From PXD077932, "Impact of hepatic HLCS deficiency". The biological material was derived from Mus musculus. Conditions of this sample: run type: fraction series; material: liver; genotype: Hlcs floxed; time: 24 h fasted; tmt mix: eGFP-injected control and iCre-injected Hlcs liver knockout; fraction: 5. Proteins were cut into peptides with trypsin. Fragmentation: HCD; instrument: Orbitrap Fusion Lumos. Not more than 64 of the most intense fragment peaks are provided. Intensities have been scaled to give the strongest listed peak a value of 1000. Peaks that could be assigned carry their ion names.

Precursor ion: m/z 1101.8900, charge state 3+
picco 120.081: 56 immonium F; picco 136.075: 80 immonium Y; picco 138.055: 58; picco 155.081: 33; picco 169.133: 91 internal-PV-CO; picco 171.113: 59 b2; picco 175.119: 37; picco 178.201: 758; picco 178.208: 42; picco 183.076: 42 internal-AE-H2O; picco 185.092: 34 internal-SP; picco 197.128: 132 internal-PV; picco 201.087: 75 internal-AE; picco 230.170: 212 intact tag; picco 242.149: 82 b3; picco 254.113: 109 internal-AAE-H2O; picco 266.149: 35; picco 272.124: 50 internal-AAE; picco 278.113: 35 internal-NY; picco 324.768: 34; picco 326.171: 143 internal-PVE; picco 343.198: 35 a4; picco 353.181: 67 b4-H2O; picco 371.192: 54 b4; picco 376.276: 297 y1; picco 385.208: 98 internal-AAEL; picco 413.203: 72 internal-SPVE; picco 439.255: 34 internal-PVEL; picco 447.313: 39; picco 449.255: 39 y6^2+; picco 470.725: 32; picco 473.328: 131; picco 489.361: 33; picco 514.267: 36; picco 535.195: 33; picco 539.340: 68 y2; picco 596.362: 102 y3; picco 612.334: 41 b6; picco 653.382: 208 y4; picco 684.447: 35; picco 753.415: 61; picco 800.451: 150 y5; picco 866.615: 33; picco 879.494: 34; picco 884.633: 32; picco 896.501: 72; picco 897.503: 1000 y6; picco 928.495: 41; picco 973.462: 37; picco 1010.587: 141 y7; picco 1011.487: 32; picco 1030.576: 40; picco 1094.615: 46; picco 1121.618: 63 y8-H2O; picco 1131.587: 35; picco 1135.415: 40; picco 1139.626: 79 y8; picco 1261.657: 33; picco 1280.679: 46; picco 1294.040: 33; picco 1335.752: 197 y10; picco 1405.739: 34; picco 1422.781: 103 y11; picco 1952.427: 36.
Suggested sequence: VAAELQAGTC(+57.02)YINNYNVSPVELPFGGYK(+229.16)
Assignment confidence: almost certain, 99%
Lower-ranked matches: n/a
Modifications: carbamidomethylation on C10 and a TMT 6/10/11-plex tag on K28; Theoretical neutral mass: 3302.6485 Da; Matched intensity: 67%; Bond coverage: 14 of 27; From protein: 4-trimethylaminobutyraldehyde dehydrogenase (Aldh9a1, Q9JLJ2); Location: 434-461